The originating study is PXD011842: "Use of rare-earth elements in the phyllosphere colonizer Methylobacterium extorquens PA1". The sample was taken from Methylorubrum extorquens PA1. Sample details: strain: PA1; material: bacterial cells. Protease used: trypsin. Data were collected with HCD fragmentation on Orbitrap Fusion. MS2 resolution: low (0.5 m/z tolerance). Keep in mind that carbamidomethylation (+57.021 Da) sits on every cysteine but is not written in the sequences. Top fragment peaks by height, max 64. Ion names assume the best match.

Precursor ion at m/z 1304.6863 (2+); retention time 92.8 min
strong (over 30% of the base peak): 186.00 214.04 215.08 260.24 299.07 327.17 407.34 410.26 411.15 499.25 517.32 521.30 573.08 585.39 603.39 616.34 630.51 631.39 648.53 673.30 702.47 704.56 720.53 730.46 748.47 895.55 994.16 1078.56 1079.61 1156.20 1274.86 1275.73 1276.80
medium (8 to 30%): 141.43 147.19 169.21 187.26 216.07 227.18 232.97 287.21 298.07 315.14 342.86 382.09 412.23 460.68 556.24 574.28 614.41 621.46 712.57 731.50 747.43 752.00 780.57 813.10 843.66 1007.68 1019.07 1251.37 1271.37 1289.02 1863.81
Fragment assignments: y1 = 147.19 | y2 = 260.24 | y3 = 407.34 | y4 = 521.30 | y7 = 780.57 | y9 = 1007.68 | y10 = 1078.56 | y12 = 1274.86 | y13(2+) = 673.30 | b2 = 214.04 | b3 = 327.17 | b6 = 648.53 | b7 = 747.43 | b4-18 = 410.26 | b7-17 = 730.46 | b9-18 = 843.66 | a2 = 186.00 | a3 = 299.07 | y10 13C = 1079.61 | y12 13C = 1275.73
Suggested sequence: NVLTYGVGGSLDSAPVALNSTANFLK - 99%
Monoisotopic mass: 2607.3544 Da
Explained intensity: 42%
Bond coverage: 13 of 25
Measured neutral mass: 2607.358 Da
Order taken from the database: N1-V2, T4-G6, G8-S13, P15-V16, L18-N19, S20-A22